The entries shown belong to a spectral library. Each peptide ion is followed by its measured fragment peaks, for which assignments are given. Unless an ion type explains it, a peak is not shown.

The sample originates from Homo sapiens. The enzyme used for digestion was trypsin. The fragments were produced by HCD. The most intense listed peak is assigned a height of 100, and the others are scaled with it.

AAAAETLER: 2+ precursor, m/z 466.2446
102.055	11	E immonium
115.087	75	a2
143.081	100	b2
175.119	24	y1
214.119	40	b3
304.161	6	y2
417.246	6	y3
518.291	30	y4
629.323	7	y5-18
647.334	58	y5
718.371	70	y6
789.410	88	y7
860.452	6	y8
Confidence in the match: 99%